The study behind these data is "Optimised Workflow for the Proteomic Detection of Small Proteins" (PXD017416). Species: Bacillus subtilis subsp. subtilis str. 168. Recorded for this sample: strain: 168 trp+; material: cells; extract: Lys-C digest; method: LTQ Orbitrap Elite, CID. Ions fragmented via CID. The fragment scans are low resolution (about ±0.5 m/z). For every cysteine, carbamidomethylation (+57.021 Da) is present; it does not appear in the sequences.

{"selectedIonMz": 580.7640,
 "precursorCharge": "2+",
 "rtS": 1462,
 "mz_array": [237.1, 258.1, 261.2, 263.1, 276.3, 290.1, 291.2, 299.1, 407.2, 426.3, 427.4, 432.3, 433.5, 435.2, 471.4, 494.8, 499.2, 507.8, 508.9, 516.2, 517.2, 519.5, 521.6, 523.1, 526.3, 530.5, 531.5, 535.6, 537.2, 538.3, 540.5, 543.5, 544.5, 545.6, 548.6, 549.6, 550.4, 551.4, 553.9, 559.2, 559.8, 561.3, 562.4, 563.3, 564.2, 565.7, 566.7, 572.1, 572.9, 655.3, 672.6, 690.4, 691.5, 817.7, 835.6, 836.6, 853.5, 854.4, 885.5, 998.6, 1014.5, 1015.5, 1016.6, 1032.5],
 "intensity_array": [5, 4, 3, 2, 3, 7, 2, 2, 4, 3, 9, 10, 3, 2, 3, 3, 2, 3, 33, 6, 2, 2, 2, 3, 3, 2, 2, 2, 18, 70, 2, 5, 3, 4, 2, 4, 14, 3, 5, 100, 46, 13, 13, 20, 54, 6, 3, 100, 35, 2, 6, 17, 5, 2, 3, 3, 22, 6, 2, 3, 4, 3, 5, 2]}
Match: [Carbamyl]-TYYEEREK (fairly confident)
Chemical formula: C50H73N13O19
Theoretical neutral mass: 1159.5146 Da
Bond coverage: 7 of 7
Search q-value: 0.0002
Species: Bacillus subtilis
Residues the ladder does not order: none
Assignments: y2-H2O at 258.1, y2 at 276.3, b2-H2O at 290.1, y6(2+) at 427.4, y3 at 432.3, b3 at 471.4, y7(2+) at 508.9, y4 at 561.3, p-H2O(2+) at 572.1, y5 at 690.4, y5+i at 691.5, y6 at 853.5, y6+i at 854.4, b6 at 885.5, y7-H2O at 998.6, b7 at 1014.5, b7+i at 1015.5, y7 at 1016.6